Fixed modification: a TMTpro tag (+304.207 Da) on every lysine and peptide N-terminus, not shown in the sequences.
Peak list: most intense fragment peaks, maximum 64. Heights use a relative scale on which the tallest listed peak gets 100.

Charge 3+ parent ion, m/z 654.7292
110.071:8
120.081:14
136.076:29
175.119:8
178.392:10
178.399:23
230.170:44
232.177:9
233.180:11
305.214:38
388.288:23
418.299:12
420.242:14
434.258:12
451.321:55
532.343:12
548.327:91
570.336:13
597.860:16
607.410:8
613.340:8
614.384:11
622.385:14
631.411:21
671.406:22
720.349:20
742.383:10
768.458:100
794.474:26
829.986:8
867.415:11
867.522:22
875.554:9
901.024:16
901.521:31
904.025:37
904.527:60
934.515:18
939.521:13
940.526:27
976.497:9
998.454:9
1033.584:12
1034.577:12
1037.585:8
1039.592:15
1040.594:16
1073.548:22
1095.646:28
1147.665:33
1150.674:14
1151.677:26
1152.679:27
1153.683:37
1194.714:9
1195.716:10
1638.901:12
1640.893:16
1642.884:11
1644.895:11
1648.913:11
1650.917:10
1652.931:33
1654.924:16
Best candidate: GKWDVPGYK, firm, 98%
Mods: only the fixed ones; Calculated monoisotopic mass: 1961.1556 Da; Matched intensity: 32%; Bond coverage: 5 of 8; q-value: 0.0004; Protein match: ATP synthase subunit d, mitochondrial (ATP7, P30902); Location: 157-165; Measured neutral mass: 1961.166 Da
Fragment matches: y4 768.458, b4++ 548.327, y1 451.321, tag ion 305.214, immonium Y 136.076, b4 1095.646, y3 671.406, y5 867.522, b5++ 597.860, y2 614.384, b5 isotope 1195.716, b5 1194.714
Looks chimeric with: DGNEFMLKPPHGDGLPQR/4 at m/z 654.85, with y1 175.119, y5 570.336, b4 720.349, y7 742.383, b5 867.415, y9 976.497, b6 998.454, y10 1073.548, b9 1640.893

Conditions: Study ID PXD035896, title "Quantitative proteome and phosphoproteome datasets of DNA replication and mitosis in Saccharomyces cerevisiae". The sample was prepared from Saccharomyces cerevisiae. The sample: strain: W303; material: cells; genotype: wild type; medium: YEPD (yeast extract, peptone, glucose); method: TMT isobaric labelling. Enzymatic digestion was performed using trypsin. Method used for fragmentation: HCD.